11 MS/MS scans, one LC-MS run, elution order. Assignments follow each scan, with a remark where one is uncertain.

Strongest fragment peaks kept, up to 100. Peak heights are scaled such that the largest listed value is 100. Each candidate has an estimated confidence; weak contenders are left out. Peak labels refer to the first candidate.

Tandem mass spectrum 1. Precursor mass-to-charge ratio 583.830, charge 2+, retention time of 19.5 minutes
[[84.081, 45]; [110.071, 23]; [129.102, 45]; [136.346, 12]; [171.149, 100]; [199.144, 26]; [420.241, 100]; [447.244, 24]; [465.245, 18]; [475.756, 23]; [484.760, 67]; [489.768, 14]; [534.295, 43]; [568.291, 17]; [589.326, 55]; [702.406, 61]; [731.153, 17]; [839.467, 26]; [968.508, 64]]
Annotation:
589.33 → y4
702.41 → y5 +L
839.47 → y6 +H
420.24 → y6²⁺
968.51 → y7 +E
484.76 → y7²⁺
534.30 → y8²⁺ +V
199.14 → b2 +VV
465.25 → b4 +EH
129.10 → y1-H2O
475.76 → y7-H2O²⁺
171.15 → a2
84.08 → imm. K-NH3
110.07 → imm. H
Ranking:
* VVEHLEK[GG]AK	85%
* VVEHLEKAK[GG]	15%
Calculated monoisotopic mass: 1165.6455 Da
Matched intensity: 89%
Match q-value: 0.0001

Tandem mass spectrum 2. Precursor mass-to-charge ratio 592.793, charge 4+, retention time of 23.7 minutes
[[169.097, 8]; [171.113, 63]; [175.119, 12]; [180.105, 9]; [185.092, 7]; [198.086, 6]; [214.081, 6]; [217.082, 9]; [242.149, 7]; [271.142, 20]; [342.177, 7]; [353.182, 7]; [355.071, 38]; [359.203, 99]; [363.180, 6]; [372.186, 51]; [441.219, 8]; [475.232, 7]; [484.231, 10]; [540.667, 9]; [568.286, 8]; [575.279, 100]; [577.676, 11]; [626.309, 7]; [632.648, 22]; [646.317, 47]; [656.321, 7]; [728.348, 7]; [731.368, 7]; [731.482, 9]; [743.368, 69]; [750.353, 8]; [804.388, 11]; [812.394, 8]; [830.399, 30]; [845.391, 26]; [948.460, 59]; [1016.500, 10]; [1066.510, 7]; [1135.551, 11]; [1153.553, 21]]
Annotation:
175.12 → y1 +R
359.20 → y3 +PS
180.11 → y3²⁺
575.28 → y5 +SE
646.32 → y6 +A
743.37 → y7 +P
372.19 → y7²⁺
830.40 → y8 +S
1016.50 → y10 +SV
750.35 → y15²⁺
948.46 → y18²⁺ +PGK[GG]
632.65 → y18³⁺
171.11 → b2 +VA
242.15 → b3 +A
342.18 → y3-NH3
363.18 → y7-H2O²⁺
812.39 → y8-H2O
804.39 → b17-H2O²⁺
169.10 → PA internal
185.09 → SP internal
217.08 → SE internal
Ranking:
* VAASGSPGK[GG]SSTHASVSPASEPSR	90%
Calculated monoisotopic mass: 2367.1415 Da
Matched intensity: 73%
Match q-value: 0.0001
Protein match: Zinc finger CCCH-type antiviral protein 1 (Zc3hav1, Q3UPF5)

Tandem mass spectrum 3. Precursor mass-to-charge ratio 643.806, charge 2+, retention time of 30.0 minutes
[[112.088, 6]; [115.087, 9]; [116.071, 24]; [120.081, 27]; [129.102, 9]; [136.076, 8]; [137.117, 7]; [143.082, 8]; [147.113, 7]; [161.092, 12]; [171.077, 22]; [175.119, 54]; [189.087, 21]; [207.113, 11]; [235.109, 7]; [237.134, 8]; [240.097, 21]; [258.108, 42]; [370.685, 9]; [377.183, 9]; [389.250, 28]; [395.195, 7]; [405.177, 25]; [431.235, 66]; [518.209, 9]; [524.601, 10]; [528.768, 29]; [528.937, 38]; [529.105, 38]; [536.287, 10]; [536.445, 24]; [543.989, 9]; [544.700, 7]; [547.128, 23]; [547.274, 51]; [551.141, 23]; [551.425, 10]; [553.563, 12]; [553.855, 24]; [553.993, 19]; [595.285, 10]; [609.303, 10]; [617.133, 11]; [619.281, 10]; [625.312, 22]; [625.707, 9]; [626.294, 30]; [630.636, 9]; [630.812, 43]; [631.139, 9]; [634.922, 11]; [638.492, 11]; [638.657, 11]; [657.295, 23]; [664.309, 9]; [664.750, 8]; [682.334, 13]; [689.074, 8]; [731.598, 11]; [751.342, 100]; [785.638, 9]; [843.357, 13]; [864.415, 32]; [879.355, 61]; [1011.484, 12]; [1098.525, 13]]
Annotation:
147.11 → y1 +K
389.25 → y2 +K[GG]
664.31 → y4 +C[Carbamidomethyl]D
751.34 → y5 +S
864.42 → y6 +I
1011.48 → y7 +F
1098.53 → y8 +S
189.09 → b2 +ST
129.10 → y1-H2O
171.08 → b2-H2O
258.11 → b3-H2O
405.18 → b4-H2O
161.09 → a2
120.08 → imm. F
Ranking:
* STSFISC[Carbamidomethyl]DK[GG]K	99%
Calculated monoisotopic mass: 1285.5973 Da
Matched intensity: 28%
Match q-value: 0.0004
Protein match: HAUS augmin-like complex subunit 8 (Haus8, Q99L00)

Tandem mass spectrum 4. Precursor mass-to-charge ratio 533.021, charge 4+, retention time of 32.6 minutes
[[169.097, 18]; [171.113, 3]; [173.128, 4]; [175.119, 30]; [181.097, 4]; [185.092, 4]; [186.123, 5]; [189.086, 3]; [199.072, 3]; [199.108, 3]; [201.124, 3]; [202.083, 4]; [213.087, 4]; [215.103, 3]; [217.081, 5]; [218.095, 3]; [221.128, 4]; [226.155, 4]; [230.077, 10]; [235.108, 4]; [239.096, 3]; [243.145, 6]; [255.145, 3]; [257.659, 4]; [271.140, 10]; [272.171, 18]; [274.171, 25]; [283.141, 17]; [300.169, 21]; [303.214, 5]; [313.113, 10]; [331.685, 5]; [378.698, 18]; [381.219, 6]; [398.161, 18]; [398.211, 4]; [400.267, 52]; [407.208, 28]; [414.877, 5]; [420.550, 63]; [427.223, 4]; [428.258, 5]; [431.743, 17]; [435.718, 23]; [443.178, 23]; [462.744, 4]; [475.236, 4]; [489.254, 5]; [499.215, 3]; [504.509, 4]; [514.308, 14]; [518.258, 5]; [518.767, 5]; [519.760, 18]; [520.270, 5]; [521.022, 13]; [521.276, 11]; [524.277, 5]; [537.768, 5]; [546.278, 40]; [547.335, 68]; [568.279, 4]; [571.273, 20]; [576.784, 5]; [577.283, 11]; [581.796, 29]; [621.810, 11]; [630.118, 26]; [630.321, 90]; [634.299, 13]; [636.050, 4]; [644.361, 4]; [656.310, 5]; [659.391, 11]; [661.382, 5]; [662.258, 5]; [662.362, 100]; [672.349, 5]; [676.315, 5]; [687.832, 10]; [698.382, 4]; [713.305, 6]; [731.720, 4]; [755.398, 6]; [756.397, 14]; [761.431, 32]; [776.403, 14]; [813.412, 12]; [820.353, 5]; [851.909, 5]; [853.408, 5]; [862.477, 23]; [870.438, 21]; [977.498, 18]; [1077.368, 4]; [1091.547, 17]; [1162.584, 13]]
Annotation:
175.12 → y1 +R
303.21 → y2 +K
400.27 → y3 +P
547.34 → y4 +F
274.17 → y4²⁺
662.36 → y5 +D
331.69 → y5²⁺
761.43 → y6 +V
381.22 → y6²⁺
862.48 → y7 +T
431.74 → y7²⁺
977.50 → y8 +D
489.25 → y8²⁺
1091.55 → y9 +N
546.28 → y9²⁺
1162.58 → y10 +A
581.80 → y10²⁺
630.32 → y11²⁺ +P
420.55 → y11³⁺
687.83 → y12²⁺ +D
518.77 → y17⁴⁺
186.12 → b2 +GK
428.26 → b3 +K[GG]
755.40 → b6 +PTE
870.44 → b7 +D
435.72 → b7²⁺
519.76 → b9²⁺ +PA
576.78 → b10²⁺ +N
634.30 → b11²⁺ +D
537.77 → y9-NH3²⁺
621.81 → y11-NH3²⁺
169.10 → b2-NH3
853.41 → b7-NH3
475.24 → b8-H2O²⁺
676.32 → b12-NH3²⁺
171.11 → PT-CO internal
173.13 → TV-CO internal
181.10 → PT-H2O internal
185.09 → DP-CO internal
189.09 → DT-CO internal
199.07 → DT-H2O internal
199.11 → PT internal
201.12 → TV internal
202.08 → ND-CO internal
213.09 → DP internal
215.10 → VD internal
217.08 → DT internal
226.16 → PK internal
230.08 → ND internal
283.14 → PAN internal
443.18 → PTED internal
499.22 → PANDT internal
Ranking:
* GKK[GG]PTEDPANDTVDFPKR	55%
* GK[GG]KPTEDPANDTVDFPKR	40%

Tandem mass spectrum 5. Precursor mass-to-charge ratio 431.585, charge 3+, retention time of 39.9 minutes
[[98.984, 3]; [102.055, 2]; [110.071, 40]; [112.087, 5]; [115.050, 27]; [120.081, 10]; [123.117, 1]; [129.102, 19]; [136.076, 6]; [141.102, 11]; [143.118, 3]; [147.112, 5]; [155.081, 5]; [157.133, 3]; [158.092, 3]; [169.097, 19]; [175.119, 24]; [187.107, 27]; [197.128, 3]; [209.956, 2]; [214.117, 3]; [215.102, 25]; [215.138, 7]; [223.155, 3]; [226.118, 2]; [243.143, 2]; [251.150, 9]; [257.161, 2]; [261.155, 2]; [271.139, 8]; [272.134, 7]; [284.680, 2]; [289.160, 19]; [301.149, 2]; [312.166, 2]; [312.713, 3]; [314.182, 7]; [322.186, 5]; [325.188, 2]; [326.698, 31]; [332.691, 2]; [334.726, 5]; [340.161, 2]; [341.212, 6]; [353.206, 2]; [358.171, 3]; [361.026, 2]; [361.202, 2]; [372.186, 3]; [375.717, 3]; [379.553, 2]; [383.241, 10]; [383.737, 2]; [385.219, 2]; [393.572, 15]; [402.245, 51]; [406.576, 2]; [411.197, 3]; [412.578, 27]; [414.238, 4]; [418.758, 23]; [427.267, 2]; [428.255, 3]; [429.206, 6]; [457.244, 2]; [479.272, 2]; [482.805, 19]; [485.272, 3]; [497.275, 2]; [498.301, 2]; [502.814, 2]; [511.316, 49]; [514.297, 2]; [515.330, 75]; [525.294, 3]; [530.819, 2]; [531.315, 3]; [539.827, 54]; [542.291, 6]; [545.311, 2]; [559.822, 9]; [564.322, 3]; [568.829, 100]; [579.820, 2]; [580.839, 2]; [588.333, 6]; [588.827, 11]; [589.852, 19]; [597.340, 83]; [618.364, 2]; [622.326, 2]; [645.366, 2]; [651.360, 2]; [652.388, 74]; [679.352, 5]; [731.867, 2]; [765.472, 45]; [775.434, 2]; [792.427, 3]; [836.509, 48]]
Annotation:
175.12 → y1 +R
289.16 → y2 +N
402.25 → y3 +L
515.33 → y4 +L
652.39 → y5 +H
326.70 → y5²⁺
765.47 → y6 +L
383.24 → y6²⁺
836.51 → y7 +A
418.76 → y7²⁺
539.83 → y8²⁺ +K[GG]
597.34 → y9²⁺ +D
215.10 → b2 +VD
457.24 → b3 +K[GG]
559.82 → b9²⁺
158.09 → y1-NH3
272.13 → y2-NH3
385.22 → y3-NH3
498.30 → y4-NH3
531.32 → y8-NH3²⁺
588.33 → y9-H2O²⁺
588.83 → y9-NH3²⁺
187.11 → a2
223.16 → LH-CO internal
251.15 → LH internal
314.18 → K[GG]A internal
322.19 → ALH internal
358.17 → DK[GG] internal
427.27 → K[GG]AL internal
429.21 → DK[GG]A internal
542.29 → DK[GG]AL internal
564.32 → K[GG]ALH internal
110.07 → imm. H
112.09 → imm. R-NH3
Ranking:
* VDK[GG]ALHLLNR	99%
Calculated monoisotopic mass: 1291.7361 Da
Matched intensity: 60%
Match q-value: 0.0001
Protein match: Antiviral innate immune response effector IFIT1 (Ifit1, Q64282)

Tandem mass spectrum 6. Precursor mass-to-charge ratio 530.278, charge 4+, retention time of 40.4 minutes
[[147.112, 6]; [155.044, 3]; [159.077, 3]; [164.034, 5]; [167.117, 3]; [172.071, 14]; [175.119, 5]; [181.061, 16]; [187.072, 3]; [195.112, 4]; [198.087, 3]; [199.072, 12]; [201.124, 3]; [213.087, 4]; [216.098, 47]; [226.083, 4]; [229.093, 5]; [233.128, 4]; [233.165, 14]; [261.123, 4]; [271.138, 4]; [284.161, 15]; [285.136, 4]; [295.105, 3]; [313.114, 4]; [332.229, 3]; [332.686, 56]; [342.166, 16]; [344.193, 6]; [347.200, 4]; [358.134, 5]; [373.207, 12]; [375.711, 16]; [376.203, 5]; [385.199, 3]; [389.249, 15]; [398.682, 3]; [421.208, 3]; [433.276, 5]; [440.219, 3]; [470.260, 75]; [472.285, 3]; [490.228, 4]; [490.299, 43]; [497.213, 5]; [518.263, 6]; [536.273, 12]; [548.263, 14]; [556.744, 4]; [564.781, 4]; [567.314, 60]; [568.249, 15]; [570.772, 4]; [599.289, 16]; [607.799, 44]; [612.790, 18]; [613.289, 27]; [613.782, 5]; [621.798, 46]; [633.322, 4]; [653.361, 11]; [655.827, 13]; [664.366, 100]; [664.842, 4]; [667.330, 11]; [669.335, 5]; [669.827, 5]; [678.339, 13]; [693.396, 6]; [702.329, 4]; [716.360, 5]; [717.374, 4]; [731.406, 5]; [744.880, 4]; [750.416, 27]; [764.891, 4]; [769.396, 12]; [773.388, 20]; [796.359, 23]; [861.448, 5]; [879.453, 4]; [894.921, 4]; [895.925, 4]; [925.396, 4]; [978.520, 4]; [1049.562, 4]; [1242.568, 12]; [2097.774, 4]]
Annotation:
147.11 → y1 +K
373.21 → y3 +PE
470.26 → y4 +P
567.31 → y5 +P
284.16 → y5²⁺
664.37 → y6 +P
332.69 → y6²⁺
201.12 → b2 +LS
548.26 → b9²⁺
621.80 → b10²⁺ +F
678.34 → b11²⁺ +I
764.89 → y14-H2O²⁺
612.79 → b10-H2O²⁺
613.29 → b10-NH3²⁺
669.34 → b11-H2O²⁺
669.83 → b11-NH3²⁺
167.12 → PP-CO internal
172.07 → NG internal
195.11 → PP internal
198.09 → SQ-H2O internal
216.10 → SQ internal
421.21 → PPPE internal
518.26 → PPPPE internal
Ranking:
* LSEK[GG]HSQNGFIVPPPPEK	99%
Calculated monoisotopic mass: 2117.0906 Da
Matched intensity: 50%
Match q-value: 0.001
Protein match: Sorting nexin-1 (Snx1, Q9WV80)

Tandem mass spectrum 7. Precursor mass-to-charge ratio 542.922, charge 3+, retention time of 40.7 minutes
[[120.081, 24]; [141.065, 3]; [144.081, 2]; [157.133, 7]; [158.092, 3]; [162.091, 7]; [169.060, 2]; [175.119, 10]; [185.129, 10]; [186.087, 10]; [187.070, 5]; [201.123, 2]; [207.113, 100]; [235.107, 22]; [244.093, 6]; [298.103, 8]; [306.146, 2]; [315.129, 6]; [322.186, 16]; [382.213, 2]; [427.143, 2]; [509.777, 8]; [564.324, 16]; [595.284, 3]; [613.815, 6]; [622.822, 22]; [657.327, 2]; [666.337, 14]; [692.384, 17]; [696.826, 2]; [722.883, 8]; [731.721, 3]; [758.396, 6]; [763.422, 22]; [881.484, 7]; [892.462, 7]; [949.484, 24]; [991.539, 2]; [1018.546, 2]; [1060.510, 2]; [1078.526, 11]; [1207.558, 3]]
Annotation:
175.12 → y1 +R
322.19 → y2 +F
564.32 → y3 +K[GG]
692.38 → y4 +Q
763.42 → y5 +A
382.21 → y5²⁺
892.46 → y6 +E
949.48 → y7 +G
1078.53 → y8 +E
1207.56 → y9 +E
696.83 → y11²⁺ +AN
235.11 → b2 +SF
306.15 → b3 +A
158.09 → y1-NH3
1060.51 → y8-H2O
595.28 → y9-H2O²⁺
207.11 → a2
169.06 → EG-H2O internal
186.09 → AN internal
187.07 → EG internal
244.09 → NE internal
315.13 → ANE internal
120.08 → imm. F
Ranking:
* SFANEEGEAQK[GG]FR	99%
Calculated monoisotopic mass: 1625.7434 Da
Matched intensity: 72%
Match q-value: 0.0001
Protein match: Antigen peptide transporter 1 (Tap1, P21958)

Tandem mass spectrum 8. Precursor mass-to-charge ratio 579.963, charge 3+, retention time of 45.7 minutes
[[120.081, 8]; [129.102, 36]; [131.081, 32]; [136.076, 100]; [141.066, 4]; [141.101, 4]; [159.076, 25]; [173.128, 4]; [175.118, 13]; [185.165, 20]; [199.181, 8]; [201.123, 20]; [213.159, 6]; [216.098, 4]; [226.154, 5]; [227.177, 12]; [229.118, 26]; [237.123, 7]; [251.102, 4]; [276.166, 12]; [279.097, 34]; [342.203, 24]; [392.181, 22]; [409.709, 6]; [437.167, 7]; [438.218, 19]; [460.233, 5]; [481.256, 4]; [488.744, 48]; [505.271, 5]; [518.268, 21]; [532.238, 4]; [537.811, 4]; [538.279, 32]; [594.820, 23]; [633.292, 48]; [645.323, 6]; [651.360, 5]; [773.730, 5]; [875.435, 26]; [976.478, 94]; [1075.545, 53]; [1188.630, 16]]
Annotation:
175.12 → y1 +R
276.17 → y2 +T
518.27 → y4 +NQ
633.29 → y5 +D
875.44 → y6 +K[GG]
438.22 → y6²⁺
976.48 → y7 +T
488.74 → y7²⁺
1075.55 → y8 +V
538.28 → y8²⁺
1188.63 → y9 +L
594.82 → y9²⁺
651.36 → y10²⁺ +I
159.08 → b2 +GT
437.17 → b4 +YD
141.07 → b2-H2O
532.24 → b5-H2O
645.32 → b6-H2O
131.08 → a2
173.13 → VT-CO internal
185.17 → LV-CO internal
199.18 → IL-CO internal
201.12 → VT internal
213.16 → LV internal
227.18 → IL internal
229.12 → DI internal
251.10 → YD-CO internal
279.10 → YD internal
342.20 → DIL internal
392.18 → YDI internal
136.08 → imm. Y
Ranking:
* GTYDILVTK[GG]DNQTR	99%
Calculated monoisotopic mass: 1736.8693 Da
Matched intensity: 89%
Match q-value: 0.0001
Protein match: cAMP-dependent protein kinase type II-alpha regulatory subunit (Prkar2a, P12367)

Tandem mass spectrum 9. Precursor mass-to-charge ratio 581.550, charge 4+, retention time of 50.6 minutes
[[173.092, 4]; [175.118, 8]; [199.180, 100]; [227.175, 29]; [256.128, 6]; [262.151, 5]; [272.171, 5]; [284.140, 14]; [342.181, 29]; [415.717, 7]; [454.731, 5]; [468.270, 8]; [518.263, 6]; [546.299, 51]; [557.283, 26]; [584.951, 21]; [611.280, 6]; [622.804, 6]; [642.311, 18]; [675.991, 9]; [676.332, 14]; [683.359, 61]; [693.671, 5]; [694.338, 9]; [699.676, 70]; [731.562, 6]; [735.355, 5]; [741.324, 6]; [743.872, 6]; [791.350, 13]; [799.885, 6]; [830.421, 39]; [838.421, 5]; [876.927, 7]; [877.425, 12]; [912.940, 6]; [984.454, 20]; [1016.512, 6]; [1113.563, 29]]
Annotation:
175.12 → y1 +R
262.15 → y2 +S
546.30 → y5 +GNI
683.36 → y6 +H
342.18 → y6²⁺
830.42 → y7 +F
415.72 → y7²⁺
1016.51 → y8 +W
1113.56 → y9 +P
557.28 → y9²⁺
622.80 → y10²⁺ +M
743.87 → y11²⁺ +K[GG]
876.93 → y13²⁺ +HE
584.95 → y13³⁺
642.31 → y15³⁺ +TA
675.99 → y16³⁺ +T
699.68 → y17³⁺ +A
227.18 → b2 +LI
735.36 → y11-NH3²⁺
799.89 → y12-NH3²⁺
199.18 → a2
173.09 → AT internal
284.14 → PW internal
877.43 → y13²⁺ iso1
Ranking:
* LIATTAHEK[GG]MPWFHGNISR	99%
Calculated monoisotopic mass: 2322.1692 Da
Matched intensity: 83%
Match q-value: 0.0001
Protein match: Tyrosine-protein kinase SYK (Syk, P48025)

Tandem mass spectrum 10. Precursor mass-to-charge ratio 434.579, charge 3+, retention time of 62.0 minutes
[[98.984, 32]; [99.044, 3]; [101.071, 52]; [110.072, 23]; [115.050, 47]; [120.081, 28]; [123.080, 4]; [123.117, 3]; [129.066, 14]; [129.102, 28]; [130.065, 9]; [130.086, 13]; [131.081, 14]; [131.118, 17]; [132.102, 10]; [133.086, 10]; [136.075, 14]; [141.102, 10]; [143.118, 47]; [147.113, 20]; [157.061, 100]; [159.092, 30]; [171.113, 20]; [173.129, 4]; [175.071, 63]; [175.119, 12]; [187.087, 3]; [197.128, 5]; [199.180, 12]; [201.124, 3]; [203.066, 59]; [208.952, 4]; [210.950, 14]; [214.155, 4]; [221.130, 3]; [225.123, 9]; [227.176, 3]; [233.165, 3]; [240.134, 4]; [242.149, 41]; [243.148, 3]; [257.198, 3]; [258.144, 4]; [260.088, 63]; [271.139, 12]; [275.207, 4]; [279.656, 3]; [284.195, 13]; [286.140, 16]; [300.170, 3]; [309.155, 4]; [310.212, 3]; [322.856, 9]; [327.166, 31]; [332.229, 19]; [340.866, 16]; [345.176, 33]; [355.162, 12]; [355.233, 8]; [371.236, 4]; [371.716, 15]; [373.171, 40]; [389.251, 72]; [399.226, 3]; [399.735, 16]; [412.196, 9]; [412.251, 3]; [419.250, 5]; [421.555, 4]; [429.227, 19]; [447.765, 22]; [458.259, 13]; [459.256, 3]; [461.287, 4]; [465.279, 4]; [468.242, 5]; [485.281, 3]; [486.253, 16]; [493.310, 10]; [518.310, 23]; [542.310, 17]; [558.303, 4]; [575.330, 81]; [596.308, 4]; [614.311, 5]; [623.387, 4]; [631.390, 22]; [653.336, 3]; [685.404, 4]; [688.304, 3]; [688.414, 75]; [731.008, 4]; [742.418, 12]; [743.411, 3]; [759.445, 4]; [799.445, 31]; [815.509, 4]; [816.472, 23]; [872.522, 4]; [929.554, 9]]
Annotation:
147.11 → y1 +K
389.25 → y2 +K[GG]
575.33 → y3 +W
688.41 → y4 +L
816.47 → y5 +Q
929.55 → y6 +L
465.28 → y6²⁺
203.07 → b2 +SD
260.09 → b3 +G
373.17 → b4 +L
486.25 → b5 +L
614.31 → b6 +Q
129.10 → y1-H2O
130.09 → y1-NH3
558.30 → y3-NH3
279.66 → y3-NH3²⁺
799.45 → y5-NH3
355.16 → b4-H2O
468.24 → b5-H2O
596.31 → b6-H2O
175.07 → a2
345.18 → a4
458.26 → a5
284.20 → GLL internal
286.14 → DGL internal
355.23 → LLQ internal
399.23 → DGLL internal
542.31 → LWK[GG] internal
101.07 → imm. Q
159.09 → imm. W
Ranking:
* SDGLLQLWK[GG]K	99%
Calculated monoisotopic mass: 1300.7139 Da
Matched intensity: 49%
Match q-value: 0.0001
Protein match: Pleckstrin homology-like domain family A member 1 (Phlda1, Q62392)

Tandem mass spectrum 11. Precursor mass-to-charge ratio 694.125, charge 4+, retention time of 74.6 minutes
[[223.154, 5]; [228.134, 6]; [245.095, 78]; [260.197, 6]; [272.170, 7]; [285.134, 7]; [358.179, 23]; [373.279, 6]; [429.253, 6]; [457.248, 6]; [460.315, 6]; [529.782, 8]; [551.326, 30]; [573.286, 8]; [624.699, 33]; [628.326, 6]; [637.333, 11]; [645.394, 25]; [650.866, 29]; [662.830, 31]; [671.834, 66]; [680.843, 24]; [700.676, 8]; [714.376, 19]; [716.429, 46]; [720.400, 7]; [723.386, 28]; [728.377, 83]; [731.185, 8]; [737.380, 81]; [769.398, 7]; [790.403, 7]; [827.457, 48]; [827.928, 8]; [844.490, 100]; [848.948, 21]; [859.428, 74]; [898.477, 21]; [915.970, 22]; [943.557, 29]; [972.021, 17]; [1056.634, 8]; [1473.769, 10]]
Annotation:
260.20 → y2 +LK
373.28 → y3 +L
460.32 → y4 +S
645.39 → y6 +AN
716.43 → y7 +A
844.49 → y8 +Q
943.56 → y9 +V
1056.63 → y10 +L
650.87 → y12²⁺ +PM[Oxidation]
529.78 → b9²⁺
637.33 → b12²⁺ +AGS
680.84 → b13²⁺ +S
1473.77 → b14 +I
737.38 → b14²⁺
859.43 → b16²⁺ +PM[Oxidation]
573.29 → b16³⁺
915.97 → b17²⁺ +L
827.46 → y8-NH3
628.33 → b12-H2O²⁺
671.83 → b13-H2O²⁺
728.38 → b14-H2O²⁺
228.13 → VQ internal
245.10 → PM[Oxidation] internal
358.18 → IPM[Oxidation] internal
457.25 → PM[Oxidation]LV internal
Ranking:
* KAVAWLHDHAGSSIPM[Oxidation]LVQAANSLLK	90%
Calculated monoisotopic mass: 2772.4745 Da
Matched intensity: 75%
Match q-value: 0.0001
Protein match: von Willebrand factor A domain-containing protein 5A (Vwa5a, Q99KC8)

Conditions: Sample from Mus musculus. Digestion of the proteins employed trypsin. Instrument: Q Exactive; fragmentation: HCD.